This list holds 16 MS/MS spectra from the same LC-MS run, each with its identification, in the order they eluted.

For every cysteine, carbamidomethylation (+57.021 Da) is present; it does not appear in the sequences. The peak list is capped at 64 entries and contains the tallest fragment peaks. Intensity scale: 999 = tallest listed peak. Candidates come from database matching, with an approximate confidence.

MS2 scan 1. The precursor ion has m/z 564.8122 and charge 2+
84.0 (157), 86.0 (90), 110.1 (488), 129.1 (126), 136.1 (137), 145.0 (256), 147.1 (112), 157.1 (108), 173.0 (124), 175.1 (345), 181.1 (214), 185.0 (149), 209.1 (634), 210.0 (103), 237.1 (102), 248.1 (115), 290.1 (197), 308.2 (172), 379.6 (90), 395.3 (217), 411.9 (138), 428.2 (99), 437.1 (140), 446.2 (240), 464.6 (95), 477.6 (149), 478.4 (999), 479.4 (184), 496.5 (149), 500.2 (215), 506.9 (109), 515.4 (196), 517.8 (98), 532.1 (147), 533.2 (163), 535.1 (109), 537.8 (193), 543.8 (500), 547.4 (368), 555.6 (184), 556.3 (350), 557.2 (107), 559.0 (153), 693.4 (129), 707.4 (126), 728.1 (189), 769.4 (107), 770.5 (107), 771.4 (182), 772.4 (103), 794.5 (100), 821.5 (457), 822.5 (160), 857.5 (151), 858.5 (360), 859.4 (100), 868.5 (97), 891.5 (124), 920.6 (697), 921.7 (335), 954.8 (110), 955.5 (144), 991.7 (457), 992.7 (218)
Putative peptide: HAVKEFLER (confident, 98%)
Calculated monoisotopic mass: 1127.6087 Da; Mass error: +1.0 ppm; Explained intensity: 39%
Identified fragments: 920.6 = y7, 209.1 = b2, 821.5 = y6, 991.7 = y8, 547.4 = b5-H2O or y4-NH3, 556.3 = p-H2O++, 175.1 = y1, 921.7 = y7 M+1, 992.7 = y8 M+1, 181.1 = a2, 290.1 = b3-H2O, 308.2 = b3, 822.5 = y6 M+1, 496.5 = y8++, 693.4 = y5, 954.8 = b8, 157.1 = y1-H2O, 86.0 = Imm-L/I

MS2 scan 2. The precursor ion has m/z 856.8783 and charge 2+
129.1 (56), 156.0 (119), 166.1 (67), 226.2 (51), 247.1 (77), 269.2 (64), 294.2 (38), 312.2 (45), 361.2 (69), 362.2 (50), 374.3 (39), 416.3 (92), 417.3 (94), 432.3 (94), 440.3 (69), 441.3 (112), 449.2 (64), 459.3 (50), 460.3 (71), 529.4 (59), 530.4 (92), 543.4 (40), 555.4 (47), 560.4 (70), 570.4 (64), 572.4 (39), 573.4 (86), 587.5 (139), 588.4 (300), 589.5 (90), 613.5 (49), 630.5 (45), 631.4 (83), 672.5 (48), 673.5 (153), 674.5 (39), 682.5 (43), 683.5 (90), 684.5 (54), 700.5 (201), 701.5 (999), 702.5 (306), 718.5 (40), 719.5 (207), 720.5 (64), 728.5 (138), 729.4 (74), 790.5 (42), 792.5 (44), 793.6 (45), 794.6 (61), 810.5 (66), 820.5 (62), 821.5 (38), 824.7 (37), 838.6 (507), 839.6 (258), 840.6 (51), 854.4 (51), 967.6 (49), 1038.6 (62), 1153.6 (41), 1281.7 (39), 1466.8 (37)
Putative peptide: VM(+15.99)NAQDALM(+15.99)EESNTK (probable, 90%)
Calculated monoisotopic mass: 1711.7393 Da; Mass error: +1.6 ppm; Explained intensity: 13%
Identified fragments: 728.5 = b7-H2O, 432.3 = b4, 247.1 = b2, 361.2 = b3, 449.2 = y4, 1038.6 = y9, 129.1 = y1-H2O, 854.4 = y7, 967.6 = y8, 1153.6 = y10, 718.5 = a7, 543.4 = b5-NH3, 1281.7 = y11, 1466.8 = y13

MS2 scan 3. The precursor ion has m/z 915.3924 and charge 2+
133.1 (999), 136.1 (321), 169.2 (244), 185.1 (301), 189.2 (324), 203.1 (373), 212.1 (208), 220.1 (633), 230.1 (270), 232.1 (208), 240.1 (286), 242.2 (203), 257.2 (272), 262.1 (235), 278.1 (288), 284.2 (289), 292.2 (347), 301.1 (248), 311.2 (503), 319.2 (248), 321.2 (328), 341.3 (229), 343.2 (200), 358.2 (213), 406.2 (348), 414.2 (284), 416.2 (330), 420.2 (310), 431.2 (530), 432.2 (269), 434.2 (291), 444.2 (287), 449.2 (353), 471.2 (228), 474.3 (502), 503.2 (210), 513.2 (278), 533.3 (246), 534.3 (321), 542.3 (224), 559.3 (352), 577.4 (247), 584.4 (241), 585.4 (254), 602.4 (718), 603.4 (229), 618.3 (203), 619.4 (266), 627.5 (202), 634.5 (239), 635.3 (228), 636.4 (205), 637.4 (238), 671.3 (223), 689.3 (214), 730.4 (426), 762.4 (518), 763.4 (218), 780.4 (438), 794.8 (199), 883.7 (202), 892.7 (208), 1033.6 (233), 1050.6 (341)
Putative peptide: VTTCASCPVNYQQTSN (probable, 90%)
Calculated monoisotopic mass: 1828.7720 Da; Mass error: -1.0 ppm; Explained intensity: 29%
Identified fragments: 133.1 = y1, 602.4 = b6-H2O, 220.1 = y2, 780.4 = b7, 449.2 = y4, 1050.6 = y9, 321.2 = y3, 136.1 = Imm-Y, 434.2 = a4, 284.2 = b3-H2O, 444.2 = b4-H2O, 577.4 = y5, 533.3 = b5, 603.4 = b6-H2O M+1

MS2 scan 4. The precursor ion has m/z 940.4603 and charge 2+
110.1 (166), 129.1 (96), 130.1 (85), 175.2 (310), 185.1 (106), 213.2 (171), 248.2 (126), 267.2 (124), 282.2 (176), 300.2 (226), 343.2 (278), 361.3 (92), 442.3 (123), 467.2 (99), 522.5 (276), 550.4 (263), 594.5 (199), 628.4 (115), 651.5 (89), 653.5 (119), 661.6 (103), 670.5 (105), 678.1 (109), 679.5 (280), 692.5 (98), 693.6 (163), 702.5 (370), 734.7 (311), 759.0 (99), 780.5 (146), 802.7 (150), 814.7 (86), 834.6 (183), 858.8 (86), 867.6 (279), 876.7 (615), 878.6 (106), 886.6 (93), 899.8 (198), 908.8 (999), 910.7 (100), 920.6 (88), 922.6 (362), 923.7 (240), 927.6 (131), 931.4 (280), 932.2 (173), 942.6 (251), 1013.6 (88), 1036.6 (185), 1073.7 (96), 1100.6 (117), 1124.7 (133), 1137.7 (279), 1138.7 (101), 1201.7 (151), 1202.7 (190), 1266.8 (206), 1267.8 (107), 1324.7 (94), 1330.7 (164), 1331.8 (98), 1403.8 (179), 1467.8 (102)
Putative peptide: VLSLHETSAGEM(+15.99)TM(+15.99)LTK (confident, 99%)
Calculated monoisotopic mass: 1878.9067 Da; Mass error: -0.3 ppm; Explained intensity: 39%
Identified fragments: 734.7 = y13++, 679.5 = b6, 931.4 = p-H2O++, 867.6 = b8, 522.5 = a5, 550.4 = b5, 942.6 = y8, 300.2 = b3, 834.6 = y15++, 282.2 = b3-H2O, 213.2 = b2, 110.1 = Imm-H, 1330.7 = y12, 1201.7 = y11, 780.5 = b7, 1124.7 = b11, 248.2 = y2, 1100.6 = y10, 185.1 = a2, 661.6 = b6-H2O, 1467.8 = y13, 1331.8 = y12 M+1, 129.1 = y1-H2O, 361.3 = y3, 651.5 = a6, 920.6 = b9-H2O, 1013.6 = y9

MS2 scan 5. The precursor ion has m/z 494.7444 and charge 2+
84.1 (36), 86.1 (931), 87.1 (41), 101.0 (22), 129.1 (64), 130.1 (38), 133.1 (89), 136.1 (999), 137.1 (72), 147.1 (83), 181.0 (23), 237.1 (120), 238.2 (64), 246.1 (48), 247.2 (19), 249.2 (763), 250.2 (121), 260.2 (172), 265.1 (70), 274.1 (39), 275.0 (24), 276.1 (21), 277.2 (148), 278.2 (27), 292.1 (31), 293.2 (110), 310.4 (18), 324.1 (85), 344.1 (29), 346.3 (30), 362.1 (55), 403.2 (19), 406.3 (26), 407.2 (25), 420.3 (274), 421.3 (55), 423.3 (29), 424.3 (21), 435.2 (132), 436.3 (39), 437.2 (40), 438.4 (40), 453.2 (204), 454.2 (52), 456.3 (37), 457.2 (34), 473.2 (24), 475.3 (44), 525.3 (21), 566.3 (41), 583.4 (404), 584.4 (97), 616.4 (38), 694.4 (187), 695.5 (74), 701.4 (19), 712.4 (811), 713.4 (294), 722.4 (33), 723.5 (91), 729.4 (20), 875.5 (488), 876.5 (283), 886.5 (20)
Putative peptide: LYEYCLK (confident, 98%)
Calculated monoisotopic mass: 987.4736 Da; Mass error: +0.7 ppm; Explained intensity: 62%
Identified fragments: 136.1 = Imm-Y, 712.4 = y5, 249.2 = a2, 875.5 = y6, 583.4 = y4, 713.4 = y5 M+1, 876.5 = y6 M+1, 420.3 = y3, 694.4 = y5-H2O, 260.2 = y2, 277.2 = b2, 584.4 = y4 M+1, 147.1 = y1, 129.1 = y1-H2O, 421.3 = y3 M+1, 566.3 = y4-NH3, 438.4 = y6++, 406.3 = b3, 729.4 = b5

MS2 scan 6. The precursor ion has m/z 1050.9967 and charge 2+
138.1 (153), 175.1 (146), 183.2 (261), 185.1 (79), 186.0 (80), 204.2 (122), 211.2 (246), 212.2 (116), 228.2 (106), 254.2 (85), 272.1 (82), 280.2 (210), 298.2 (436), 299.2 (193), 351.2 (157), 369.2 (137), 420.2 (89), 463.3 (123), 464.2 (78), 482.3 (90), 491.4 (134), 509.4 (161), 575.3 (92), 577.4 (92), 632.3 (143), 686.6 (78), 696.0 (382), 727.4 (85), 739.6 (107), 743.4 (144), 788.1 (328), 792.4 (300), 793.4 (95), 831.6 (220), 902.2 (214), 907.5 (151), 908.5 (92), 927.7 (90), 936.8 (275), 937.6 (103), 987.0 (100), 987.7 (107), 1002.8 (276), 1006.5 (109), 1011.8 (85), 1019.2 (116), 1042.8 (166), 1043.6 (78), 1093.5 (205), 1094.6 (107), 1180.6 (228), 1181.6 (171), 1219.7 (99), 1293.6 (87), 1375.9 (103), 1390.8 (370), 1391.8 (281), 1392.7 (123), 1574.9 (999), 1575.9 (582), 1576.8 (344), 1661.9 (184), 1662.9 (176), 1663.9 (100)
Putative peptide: ASAPLSPSPLSSVDCGPSTDR (confident, 99%)
Calculated monoisotopic mass: 2099.9793 Da; Mass error: -0.2 ppm; Explained intensity: 53%
Identified fragments: 1574.9 = y15, 1575.9 = y15 M+1, 696.0 = y13++, 1390.8 = y13, 788.1 = y15++, 792.4 = y7, 1391.8 = y13 M+1, 936.8 = y18++, 1180.6 = y11, 831.6 = y16++, 1093.5 = y10, 1661.9 = y16, 1662.9 = y16 M+1, 1181.6 = y11 M+1, 509.4 = b6-H2O, 907.5 = y8, 175.1 = y1, 632.3 = y6, 1006.5 = y9, 739.6 = y14++, 1094.6 = y10 M+1, 793.4 = y7 M+1, 908.5 = y8 M+1, 575.3 = y5, 927.7 = y18-H2O++, 1293.6 = y12

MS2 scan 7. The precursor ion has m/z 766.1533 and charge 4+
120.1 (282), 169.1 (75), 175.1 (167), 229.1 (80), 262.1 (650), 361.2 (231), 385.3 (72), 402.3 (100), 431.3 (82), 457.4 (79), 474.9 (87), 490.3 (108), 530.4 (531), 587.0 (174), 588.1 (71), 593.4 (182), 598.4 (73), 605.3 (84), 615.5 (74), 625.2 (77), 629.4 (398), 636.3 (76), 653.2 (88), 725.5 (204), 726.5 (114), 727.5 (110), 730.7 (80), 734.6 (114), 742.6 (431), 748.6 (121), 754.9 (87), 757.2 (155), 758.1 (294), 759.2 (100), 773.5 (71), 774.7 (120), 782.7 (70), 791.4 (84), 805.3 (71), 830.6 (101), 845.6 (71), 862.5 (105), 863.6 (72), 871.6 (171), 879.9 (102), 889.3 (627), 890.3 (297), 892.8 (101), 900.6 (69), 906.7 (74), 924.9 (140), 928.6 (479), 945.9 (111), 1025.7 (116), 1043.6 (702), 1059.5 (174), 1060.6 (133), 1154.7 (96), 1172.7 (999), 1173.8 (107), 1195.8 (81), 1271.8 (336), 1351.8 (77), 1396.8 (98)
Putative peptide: SEEKGEVTAQLLPAGTVGVYAVHPGSVHTK (probable, 90%)
Calculated monoisotopic mass: 3060.5880 Da; Mass error: -1.3 ppm; Explained intensity: 35%
Identified fragments: 1172.7 = b11, 889.3 = y18++, 530.4 = b10++, 725.5 = y7, 593.4 = y18+++, 587.0 = b11++, 1059.5 = b10, 1060.6 = b10 M+1, 726.5 = y7 M+1, 945.9 = y19++, 1173.8 = b11 M+1, 862.5 = y8, 1154.7 = b11-H2O, 1195.8 = y11, 1351.8 = y13, 598.4 = y11++, 385.3 = y3, 863.6 = y8 M+1, 805.3 = y16++, 845.6 = y8-NH3

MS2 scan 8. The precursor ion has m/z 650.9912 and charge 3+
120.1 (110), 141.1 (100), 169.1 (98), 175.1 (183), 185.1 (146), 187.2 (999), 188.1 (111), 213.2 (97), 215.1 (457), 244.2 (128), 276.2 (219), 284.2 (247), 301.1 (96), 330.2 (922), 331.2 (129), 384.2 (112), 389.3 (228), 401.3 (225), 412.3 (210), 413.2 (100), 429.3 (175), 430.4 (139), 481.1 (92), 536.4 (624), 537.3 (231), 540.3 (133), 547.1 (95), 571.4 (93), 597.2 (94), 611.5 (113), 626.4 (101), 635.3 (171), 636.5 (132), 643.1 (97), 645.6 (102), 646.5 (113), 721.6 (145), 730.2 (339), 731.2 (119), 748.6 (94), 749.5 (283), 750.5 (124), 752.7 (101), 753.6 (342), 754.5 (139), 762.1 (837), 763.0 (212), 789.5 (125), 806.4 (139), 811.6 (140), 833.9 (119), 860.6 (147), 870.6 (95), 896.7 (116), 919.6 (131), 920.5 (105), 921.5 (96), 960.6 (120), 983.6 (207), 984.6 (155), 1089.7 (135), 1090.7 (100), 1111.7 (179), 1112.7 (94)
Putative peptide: TLDVPADQQSM(+15.99)NVFLTR (confident, 99%)
Calculated monoisotopic mass: 1949.9517 Da; Mass error: +0.0 ppm; Explained intensity: 53%
Identified fragments: 187.2 = a2, 330.2 = b3, 762.1 = y13++, 536.4 = y4, 215.1 = b2, 749.5 = y6, 537.3 = y4 M+1, 389.3 = y3, 401.3 = a4, 276.2 = y2, 983.6 = y8, 175.1 = y1, 1111.7 = y9, 429.3 = b4, 635.3 = y5, 984.6 = y8 M+1, 811.6 = y14++, 750.5 = y6 M+1, 120.1 = Imm-F, 1112.7 = y9 M+1

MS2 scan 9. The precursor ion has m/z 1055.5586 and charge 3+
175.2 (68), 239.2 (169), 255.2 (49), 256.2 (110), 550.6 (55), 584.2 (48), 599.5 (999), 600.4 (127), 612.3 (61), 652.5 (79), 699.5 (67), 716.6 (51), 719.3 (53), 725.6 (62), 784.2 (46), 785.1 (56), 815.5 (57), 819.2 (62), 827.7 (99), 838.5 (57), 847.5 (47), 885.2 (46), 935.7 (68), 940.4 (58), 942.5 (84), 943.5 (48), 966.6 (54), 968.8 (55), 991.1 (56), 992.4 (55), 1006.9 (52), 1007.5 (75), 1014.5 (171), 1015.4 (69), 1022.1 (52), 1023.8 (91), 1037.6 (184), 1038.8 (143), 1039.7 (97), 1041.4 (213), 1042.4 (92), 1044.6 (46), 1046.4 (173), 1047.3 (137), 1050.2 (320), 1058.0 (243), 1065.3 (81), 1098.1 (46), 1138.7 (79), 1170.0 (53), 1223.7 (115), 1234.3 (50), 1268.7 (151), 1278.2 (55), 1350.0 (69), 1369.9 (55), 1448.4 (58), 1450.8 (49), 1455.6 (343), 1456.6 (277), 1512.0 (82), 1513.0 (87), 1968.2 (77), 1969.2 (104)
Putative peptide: VRPNPRPPAPDGAQLSPFETPLQSPVGSPR (probable, 90%)
Calculated monoisotopic mass: 3163.6527 Da; Mass error: +0.4 ppm; Explained intensity: 45%
Identified fragments: 599.5 = b11++, 1455.6 = y28++, 1037.6 = y10, 1014.5 = b19++, 239.2 = b2-NH3, 1038.8 = y10 M+1, 256.2 = b2, 1969.2 = y19 M+1, 827.7 = b16++ or y8, 1513.0 = y14 M+1, 1512.0 = y14, 1138.7 = y11, 1968.2 = y19, 1350.0 = y26++, 175.2 = y1, 699.5 = y7, 612.3 = y6, 1170.0 = b22++, 255.2 = y2-NH3, 847.5 = y16-H2O++, 784.2 = b15++

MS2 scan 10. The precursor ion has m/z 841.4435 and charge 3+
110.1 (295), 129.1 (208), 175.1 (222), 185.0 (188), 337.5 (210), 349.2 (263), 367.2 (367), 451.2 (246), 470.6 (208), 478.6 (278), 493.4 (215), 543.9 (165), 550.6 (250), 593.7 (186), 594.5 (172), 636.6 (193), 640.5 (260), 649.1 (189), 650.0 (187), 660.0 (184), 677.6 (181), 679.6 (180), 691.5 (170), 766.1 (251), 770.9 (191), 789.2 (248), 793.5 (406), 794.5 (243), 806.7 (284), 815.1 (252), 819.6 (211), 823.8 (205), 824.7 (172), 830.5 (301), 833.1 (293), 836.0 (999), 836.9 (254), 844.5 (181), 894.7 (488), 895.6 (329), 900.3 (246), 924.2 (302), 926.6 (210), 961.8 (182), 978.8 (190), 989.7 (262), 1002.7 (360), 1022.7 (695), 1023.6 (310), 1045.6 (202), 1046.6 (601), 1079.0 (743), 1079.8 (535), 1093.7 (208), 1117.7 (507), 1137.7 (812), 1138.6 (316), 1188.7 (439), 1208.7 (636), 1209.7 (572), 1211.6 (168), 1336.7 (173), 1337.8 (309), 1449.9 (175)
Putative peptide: QTHPGPLKDVLQADGATGWVLYR (confident, 99%)
Calculated monoisotopic mass: 2521.3078 Da; Mass error: +0.4 ppm; Explained intensity: 47%
Identified fragments: 1137.7 = y10, 1079.0 = y20++, 1022.7 = y9, 1208.7 = y11, 1209.7 = y11 M+1, 894.7 = y7, 793.5 = y6, 367.2 = b3, 895.6 = y7 M+1, 1138.6 = y10 M+1, 1023.6 = y9 M+1, 110.1 = Imm-H, 349.2 = b3-H2O, 815.1 = b16++, 766.1 = y14-H2O++, 550.6 = y4, 451.2 = y3, 794.5 = y6 M+1, 175.1 = y1, 493.4 = a5, 1045.6 = a10, 649.1 = b12-H2O++, 593.7 = b11++, 660.0 = y12-H2O++, 1449.9 = y13, 1336.7 = y12, 543.9 = b16+++

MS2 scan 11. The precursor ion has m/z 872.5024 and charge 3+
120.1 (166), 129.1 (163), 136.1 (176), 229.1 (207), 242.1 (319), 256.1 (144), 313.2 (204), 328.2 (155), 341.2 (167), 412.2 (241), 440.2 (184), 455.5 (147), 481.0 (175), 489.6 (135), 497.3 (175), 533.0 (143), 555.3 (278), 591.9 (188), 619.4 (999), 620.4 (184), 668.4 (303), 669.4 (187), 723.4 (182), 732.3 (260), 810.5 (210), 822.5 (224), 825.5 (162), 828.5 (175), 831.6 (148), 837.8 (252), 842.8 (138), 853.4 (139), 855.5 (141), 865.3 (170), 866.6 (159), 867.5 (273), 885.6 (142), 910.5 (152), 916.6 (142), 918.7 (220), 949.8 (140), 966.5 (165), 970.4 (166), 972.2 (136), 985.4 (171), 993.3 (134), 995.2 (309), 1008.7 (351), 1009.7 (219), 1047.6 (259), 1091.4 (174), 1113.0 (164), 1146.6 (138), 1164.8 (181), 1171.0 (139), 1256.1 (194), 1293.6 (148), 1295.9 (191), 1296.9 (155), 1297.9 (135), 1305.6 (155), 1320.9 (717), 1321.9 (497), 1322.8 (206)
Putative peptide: RVLGAPEVSSVSLPSGAPVVLVAASPR (probable, 90%)
Calculated monoisotopic mass: 2614.4806 Da; Mass error: +1.8 ppm; Explained intensity: 32%
Identified fragments: 1320.9 = y14, 1321.9 = y14 M+1, 1008.7 = y10, 412.2 = b8++ or y4-H2O, 822.5 = b8, 1009.7 = y10 M+1, 810.5 = y17++, 1295.9 = b13, 591.9 = b12++, 723.4 = b7, 1164.8 = b12-H2O, 497.3 = b5, 341.2 = y3-H2O or a3, 129.1 = a1 or b2++, 1296.9 = b13 M+1, 455.5 = b9++, 256.1 = b2, 853.4 = b18++

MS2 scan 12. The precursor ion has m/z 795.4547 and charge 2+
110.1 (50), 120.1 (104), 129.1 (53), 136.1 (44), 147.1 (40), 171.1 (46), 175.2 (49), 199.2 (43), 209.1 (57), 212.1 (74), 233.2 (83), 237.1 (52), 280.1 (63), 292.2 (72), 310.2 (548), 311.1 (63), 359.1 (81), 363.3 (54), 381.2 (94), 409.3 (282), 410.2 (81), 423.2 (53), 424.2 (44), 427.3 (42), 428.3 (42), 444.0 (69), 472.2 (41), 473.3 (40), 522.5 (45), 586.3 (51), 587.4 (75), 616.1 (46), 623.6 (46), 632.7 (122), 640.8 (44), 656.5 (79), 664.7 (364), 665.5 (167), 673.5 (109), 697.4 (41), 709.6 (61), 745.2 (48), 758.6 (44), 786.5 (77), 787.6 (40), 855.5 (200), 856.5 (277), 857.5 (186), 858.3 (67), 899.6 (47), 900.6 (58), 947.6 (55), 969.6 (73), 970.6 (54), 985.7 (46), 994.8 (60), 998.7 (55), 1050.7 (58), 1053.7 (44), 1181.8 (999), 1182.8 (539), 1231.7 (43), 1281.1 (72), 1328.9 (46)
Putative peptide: ATHVPVALVDALLDR (probable, 90%)
Calculated monoisotopic mass: 1588.8937 Da; Mass error: +0.7 ppm; Explained intensity: 42%
Identified fragments: 1181.8 = y11, 310.2 = b3, 1182.8 = y11 M+1, 409.3 = b4, 381.2 = a4, 410.2 = b4 M+1, 786.5 = p-H2O++, 292.2 = b3-H2O, 709.6 = y13++, 110.1 = Imm-H, 175.2 = y1

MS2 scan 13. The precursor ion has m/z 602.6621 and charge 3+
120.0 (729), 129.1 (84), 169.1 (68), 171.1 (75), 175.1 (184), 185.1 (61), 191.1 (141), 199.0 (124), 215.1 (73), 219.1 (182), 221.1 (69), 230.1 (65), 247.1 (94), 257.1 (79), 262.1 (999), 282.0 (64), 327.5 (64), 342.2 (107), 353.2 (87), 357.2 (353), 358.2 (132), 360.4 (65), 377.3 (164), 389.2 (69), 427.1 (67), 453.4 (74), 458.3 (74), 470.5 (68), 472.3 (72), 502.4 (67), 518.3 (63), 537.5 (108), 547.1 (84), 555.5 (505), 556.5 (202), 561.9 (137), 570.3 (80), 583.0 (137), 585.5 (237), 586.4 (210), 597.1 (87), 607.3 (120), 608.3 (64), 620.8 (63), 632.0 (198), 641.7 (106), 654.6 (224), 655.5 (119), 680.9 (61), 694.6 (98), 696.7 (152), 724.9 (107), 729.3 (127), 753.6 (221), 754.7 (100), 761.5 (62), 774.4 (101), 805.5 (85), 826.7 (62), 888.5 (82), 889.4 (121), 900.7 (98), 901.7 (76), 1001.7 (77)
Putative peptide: FASSVDPTTFVVPTPLK (confident, 99%)
Calculated monoisotopic mass: 1804.9611 Da; Mass error: +1.9 ppm; Explained intensity: 42%
Identified fragments: 120.0 = Imm-F, 555.5 = y5, 357.2 = y3, 654.6 = y6, 753.6 = y7, 556.5 = y5 M+1, 219.1 = b2, 377.3 = y7++, 191.1 = a2, 607.3 = b6, 655.5 = y6 M+1, 537.5 = y5-H2O, 754.7 = y7 M+1, 900.7 = y8, 597.1 = p-H2O+++, 805.5 = b8, 129.1 = y1-H2O, 1001.7 = y9, 458.3 = y4, 518.3 = b10-H2O++

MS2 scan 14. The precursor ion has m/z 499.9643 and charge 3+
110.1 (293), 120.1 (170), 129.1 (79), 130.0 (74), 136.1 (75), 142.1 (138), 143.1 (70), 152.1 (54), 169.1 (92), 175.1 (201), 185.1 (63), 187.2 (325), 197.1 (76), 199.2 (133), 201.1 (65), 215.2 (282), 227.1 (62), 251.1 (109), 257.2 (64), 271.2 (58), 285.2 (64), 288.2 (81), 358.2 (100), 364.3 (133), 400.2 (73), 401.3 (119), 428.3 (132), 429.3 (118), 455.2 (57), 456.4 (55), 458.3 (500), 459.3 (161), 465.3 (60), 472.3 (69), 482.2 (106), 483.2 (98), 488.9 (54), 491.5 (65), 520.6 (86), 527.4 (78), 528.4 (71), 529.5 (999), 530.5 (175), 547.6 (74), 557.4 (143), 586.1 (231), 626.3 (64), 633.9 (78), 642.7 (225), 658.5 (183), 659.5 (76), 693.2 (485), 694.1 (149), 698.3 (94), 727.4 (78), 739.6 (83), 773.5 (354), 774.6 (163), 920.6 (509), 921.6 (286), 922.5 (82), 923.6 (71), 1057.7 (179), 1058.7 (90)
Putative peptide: LTLLHFDTVGLLR (confident, 99%)
Calculated monoisotopic mass: 1496.8715 Da; Mass error: -0.3 ppm; Explained intensity: 65%
Identified fragments: 529.5 = y9++, 920.6 = y8, 458.3 = y4, 693.2 = y12++, 773.5 = y7, 187.2 = a2, 110.1 = Imm-H, 921.6 = y8 M+1, 215.2 = b2, 586.1 = y10++, 642.7 = y11++, 175.1 = y1, 658.5 = y6, 1057.7 = y9, 120.1 = Imm-F, 774.6 = y7 M+1, 459.3 = y4 M+1, 557.4 = y5, 401.3 = y3, 1058.7 = y9 M+1, 288.2 = y2, 197.1 = b2-H2O, 659.5 = y6 M+1, 201.1 = y3++, 271.2 = y2-NH3

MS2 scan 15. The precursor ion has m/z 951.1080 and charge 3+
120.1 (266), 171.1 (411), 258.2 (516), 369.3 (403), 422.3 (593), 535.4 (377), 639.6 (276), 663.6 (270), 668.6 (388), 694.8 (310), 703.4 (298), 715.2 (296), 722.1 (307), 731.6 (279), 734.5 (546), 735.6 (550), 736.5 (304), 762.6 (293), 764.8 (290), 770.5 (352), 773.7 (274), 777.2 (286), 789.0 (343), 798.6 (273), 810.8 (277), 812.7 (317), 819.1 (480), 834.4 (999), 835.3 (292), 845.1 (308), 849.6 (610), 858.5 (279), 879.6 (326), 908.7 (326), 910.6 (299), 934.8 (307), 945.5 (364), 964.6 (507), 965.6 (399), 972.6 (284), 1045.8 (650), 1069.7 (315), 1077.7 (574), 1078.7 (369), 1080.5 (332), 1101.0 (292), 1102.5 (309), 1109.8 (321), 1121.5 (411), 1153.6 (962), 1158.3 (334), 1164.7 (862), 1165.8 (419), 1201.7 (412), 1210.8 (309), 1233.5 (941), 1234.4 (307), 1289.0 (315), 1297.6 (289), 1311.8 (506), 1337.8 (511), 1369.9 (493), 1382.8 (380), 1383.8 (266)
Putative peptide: LGSECSQFYLHM(+15.99)AFSLDDAQLFQK (confident, 99%)
Calculated monoisotopic mass: 2850.2993 Da; Mass error: +1.0 ppm; Explained intensity: 51%
Identified fragments: 834.4 = y14++, 1233.5 = y20++, 1164.7 = y10, 1045.8 = y17++, 849.6 = y7, 422.3 = y3, 1077.7 = y9, 735.6 = b12++, 734.5 = y6, 258.2 = b3, 964.6 = y8, 1311.8 = y11, 1369.9 = y23++, 1165.8 = y10 M+1, 171.1 = b2, 369.3 = b4-H2O, 965.6 = y8 M+1, 1382.8 = y12, 535.4 = y4, 1078.7 = y9 M+1, 945.5 = p-H2O+++, 1109.8 = y18++, 1289.0 = b22++, 1297.6 = y21++, 663.6 = y5, 120.1 = Imm-F, 1383.8 = y12 M+1

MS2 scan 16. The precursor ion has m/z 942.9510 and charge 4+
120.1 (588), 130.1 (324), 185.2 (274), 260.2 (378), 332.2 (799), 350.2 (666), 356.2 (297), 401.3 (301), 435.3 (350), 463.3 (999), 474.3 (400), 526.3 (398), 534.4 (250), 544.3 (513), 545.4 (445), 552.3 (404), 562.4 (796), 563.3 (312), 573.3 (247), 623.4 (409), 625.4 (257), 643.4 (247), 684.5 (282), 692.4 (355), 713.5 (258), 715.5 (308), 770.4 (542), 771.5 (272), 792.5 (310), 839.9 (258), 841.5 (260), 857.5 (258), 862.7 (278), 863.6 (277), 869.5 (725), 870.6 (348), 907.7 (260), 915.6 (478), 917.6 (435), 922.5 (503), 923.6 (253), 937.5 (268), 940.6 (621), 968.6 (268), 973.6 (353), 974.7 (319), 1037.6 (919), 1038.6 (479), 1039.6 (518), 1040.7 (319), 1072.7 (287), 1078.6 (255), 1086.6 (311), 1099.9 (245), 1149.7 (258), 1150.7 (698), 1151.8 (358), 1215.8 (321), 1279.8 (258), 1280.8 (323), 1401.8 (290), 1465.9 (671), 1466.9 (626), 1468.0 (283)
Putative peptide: TTFIVPEEPVAM(+15.99)VAVDDCVTLGEEIDTEM(+15.99)ADVLK (probable, 90%)
Calculated monoisotopic mass: 3767.7719 Da; Mass error: +0.8 ppm; Explained intensity: 48%
Identified fragments: 463.3 = b4, 1037.6 = y9, 332.2 = b3-H2O, 562.4 = b5, 1150.7 = y10, 1465.9 = y13 or b27-H2O++, 350.2 = b3, 120.1 = Imm-F, 770.4 = b7-H2O, 544.3 = b5-H2O, 922.5 = y8, 1038.6 = y9 M+1, 545.4 = y5, 917.6 = b8, 474.3 = y4, 260.2 = y2, 1151.8 = y10 M+1, 692.4 = y6, 563.3 = b5 M+1, 185.2 = b2-H2O, 771.5 = b7-H2O M+1, 1279.8 = y11, 923.6 = y8 M+1, 534.4 = a5

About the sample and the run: Taxonomy: Toxoplasma gondii. Cryo-EM structures of the Toxoplasma gondii conoid complexes were determined and conoid proteins identified. Proteomics of isolated conoid preparations (gel-separated, pooled sections) supported protein identification; a single run is deposited. Proteins were digested with trypsin. The mass spectrometer used for acquisition was Orbitrap Eclipse. Fragment m/z values are accurate only to about 0.5.